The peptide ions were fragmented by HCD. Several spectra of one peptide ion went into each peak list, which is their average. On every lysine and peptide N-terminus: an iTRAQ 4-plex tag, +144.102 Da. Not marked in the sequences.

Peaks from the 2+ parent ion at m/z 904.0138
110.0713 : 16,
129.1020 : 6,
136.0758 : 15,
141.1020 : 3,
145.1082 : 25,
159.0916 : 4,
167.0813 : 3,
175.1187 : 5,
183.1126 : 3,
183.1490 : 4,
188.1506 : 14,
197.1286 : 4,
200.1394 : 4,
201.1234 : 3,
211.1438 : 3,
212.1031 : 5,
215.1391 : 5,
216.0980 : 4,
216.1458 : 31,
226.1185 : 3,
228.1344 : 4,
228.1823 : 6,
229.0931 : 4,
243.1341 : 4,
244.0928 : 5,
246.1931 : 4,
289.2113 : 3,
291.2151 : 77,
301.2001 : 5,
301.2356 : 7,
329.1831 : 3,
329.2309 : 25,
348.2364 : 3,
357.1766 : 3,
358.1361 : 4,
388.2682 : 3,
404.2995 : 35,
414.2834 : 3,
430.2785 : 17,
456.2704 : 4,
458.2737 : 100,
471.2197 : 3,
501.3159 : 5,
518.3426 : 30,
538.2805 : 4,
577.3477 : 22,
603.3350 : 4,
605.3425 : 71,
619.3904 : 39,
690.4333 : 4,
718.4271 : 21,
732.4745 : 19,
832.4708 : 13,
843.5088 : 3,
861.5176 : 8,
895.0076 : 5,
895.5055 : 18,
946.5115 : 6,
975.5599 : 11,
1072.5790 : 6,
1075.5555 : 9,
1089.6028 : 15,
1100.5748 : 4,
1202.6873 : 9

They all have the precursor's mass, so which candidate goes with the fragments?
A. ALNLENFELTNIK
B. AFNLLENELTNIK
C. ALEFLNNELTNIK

Answer C: ALEFLNNELTNIK. Per candidate, the matched b and y ions number 10 for A, 11 for B and 17 for C.

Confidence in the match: 0.99
Interpreted peaks:
ion	m/z
whole tag	145.1082
a(1)	188.1506
int. LT-18	197.1286
int. LN-28	200.1394
int. LT	215.1391
int. TN	216.0980
b(1)	216.1458
int. LN	228.1344
int. NN	229.0931
int. LE	243.1341
int. NE	244.0928
y(1)	291.2151
a(2)	301.2356
int. LTN	329.1831
b(2)	329.2309
int. NEL	357.1766
int. NNE	358.1361
y(2)	404.2995
a(3)	430.2785
b(3)	458.2737
int. LNNE	471.2197
y(3)-17	501.3159
y(3)	518.3426
a(4)	577.3477
b(4)	605.3425
y(4)	619.3904
a(5)	690.4333
b(5)	718.4271
y(5)	732.4745
b(6)	832.4708
y(6)-18	843.5088
y(6)	861.5176
precursor-18^2	895.0076
precursor-17^2	895.5055
b(7)	946.5115
y(7)	975.5599
y(8)-17	1072.5790
b(8)	1075.5555
y(8)	1089.6028
y(9)	1202.6873